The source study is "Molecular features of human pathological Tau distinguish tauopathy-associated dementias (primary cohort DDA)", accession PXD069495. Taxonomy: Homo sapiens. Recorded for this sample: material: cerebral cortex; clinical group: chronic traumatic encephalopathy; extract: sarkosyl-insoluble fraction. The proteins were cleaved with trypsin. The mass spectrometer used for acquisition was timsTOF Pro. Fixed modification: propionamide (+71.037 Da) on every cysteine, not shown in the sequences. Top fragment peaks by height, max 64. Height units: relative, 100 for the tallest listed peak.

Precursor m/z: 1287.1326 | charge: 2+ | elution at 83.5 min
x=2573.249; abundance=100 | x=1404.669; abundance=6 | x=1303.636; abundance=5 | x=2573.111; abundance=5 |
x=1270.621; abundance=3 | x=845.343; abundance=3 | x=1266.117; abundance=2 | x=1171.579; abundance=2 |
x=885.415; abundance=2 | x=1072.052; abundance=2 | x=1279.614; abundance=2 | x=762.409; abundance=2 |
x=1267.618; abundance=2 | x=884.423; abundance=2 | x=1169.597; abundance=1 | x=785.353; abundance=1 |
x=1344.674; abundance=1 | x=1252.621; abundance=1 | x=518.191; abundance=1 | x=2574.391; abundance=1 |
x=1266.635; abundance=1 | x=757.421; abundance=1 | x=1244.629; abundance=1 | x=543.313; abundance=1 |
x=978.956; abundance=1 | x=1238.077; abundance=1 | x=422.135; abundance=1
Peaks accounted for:
  2573.249 p
  1404.669 y13
  1303.636 y12
  1270.621 b13
  1072.052 y21++
  884.423 b9
  1169.597 b12
  785.353 b8
  1252.621 b13-H2O
  518.191 b5
  757.421 y7
Potential peptides:
1) DPSMSPLGVATLTPSSTCPSLVEGR, 0.90
Chemical formula: C108H181N29O39S2; Mass error: -0.2 ppm; Cleavages seen: 7 of 24; Protein: Kinesin-like protein KIF1A (KIF1A, Q12756); Organism: Homo sapiens; Measured neutral mass: 2572.251 Da